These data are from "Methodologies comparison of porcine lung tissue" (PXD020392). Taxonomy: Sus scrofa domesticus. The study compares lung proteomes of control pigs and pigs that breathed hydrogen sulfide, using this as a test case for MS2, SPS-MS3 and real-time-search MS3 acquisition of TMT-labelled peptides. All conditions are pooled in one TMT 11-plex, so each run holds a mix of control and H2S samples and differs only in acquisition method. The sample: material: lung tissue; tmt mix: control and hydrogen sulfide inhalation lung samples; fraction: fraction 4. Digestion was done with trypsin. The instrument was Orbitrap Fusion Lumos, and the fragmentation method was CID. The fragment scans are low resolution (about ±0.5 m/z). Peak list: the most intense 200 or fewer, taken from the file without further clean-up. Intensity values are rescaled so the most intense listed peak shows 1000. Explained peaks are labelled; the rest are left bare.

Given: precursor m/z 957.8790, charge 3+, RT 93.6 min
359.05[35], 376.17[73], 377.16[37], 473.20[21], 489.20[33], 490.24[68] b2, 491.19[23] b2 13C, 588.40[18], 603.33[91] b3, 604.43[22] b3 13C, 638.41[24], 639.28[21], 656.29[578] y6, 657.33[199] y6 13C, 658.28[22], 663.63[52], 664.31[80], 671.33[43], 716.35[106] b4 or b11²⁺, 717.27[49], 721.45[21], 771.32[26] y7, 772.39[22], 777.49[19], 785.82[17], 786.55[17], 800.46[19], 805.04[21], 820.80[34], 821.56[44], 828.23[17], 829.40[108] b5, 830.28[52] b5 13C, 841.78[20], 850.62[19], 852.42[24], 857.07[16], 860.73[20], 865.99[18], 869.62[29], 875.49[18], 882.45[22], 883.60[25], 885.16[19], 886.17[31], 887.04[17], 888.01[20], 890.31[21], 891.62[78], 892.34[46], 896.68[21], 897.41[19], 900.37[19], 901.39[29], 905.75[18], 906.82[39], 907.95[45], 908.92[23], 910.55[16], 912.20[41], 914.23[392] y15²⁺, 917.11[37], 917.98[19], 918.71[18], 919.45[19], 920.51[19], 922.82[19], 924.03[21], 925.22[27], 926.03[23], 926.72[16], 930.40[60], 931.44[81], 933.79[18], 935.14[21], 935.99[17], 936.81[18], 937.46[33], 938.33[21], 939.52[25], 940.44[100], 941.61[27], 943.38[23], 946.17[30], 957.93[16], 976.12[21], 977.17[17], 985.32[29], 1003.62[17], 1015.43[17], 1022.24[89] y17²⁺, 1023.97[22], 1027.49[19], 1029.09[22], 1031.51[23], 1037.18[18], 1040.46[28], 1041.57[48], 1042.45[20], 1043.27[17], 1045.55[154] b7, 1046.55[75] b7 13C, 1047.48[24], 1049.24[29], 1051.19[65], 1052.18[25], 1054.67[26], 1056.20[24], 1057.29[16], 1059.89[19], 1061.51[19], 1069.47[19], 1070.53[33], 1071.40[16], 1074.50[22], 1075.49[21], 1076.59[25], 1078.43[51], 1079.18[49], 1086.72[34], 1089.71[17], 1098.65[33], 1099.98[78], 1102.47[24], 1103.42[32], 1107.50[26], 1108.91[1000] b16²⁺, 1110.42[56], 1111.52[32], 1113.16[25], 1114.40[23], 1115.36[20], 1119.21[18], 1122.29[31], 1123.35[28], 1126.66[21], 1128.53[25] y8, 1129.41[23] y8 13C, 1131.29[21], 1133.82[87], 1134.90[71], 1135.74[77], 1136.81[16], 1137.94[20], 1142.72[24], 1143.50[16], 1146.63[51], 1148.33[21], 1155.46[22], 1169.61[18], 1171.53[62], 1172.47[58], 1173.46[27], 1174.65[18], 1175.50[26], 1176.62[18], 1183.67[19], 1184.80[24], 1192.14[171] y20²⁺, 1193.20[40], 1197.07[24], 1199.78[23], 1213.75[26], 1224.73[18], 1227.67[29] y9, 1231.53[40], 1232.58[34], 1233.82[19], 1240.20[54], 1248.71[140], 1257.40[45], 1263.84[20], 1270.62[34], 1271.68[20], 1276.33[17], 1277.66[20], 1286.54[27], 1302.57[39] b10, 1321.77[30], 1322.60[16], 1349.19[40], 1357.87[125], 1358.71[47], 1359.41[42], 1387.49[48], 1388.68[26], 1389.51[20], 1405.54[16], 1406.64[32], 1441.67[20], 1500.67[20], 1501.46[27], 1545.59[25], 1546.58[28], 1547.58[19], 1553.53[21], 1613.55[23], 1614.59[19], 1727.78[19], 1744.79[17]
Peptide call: [TMT6plex]-FLILITDGEAQDVVK[TMT6plex]DPAEALR - 99%
Mods: a TMT 6/10/11-plex tag on the N-terminus and a TMT 6/10/11-plex tag on K15
Calculated monoisotopic mass: 2870.6159 Da
Mass error: -0.3 ppm
Matched intensity: 38%
Residues the ladder does not order: F1-L2, T6-D7, G8-A10, Q11-V13, P17-R22